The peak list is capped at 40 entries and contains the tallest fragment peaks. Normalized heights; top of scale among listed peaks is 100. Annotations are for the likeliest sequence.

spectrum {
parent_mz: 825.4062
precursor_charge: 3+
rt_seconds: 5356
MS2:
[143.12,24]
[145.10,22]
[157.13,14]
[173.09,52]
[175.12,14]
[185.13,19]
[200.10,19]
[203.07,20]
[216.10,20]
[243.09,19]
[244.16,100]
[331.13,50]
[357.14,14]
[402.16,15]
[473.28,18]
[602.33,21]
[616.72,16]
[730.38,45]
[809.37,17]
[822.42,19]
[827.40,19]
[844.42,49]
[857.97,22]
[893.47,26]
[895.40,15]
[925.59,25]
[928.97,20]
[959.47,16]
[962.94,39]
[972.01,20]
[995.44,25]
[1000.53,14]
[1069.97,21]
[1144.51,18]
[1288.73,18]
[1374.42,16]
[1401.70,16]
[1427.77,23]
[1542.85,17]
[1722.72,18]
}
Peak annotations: 203.07 -> b2; 244.16 -> y2; 331.13 -> b3; 402.16 -> b4; 822.42 -> y15^2; 893.47 -> y17^2; 928.97 -> y18^2; 1427.77 -> y13
Shortlist:
1. SDQAESAAASEGTDEVLK[Carboxymethyl]AQALPK (35%)
2. none of these (65%)
Precursor neutral mass: 2473.197 Da

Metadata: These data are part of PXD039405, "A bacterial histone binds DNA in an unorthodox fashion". The sample: organism: Bdellovibrio bacteriovorus; material: cells; extract: whole cell extract; method: Q Exactive, HCD, 120 min gradient. The protein sample was treated with trypsin for digestion. Fragmentation by HCD.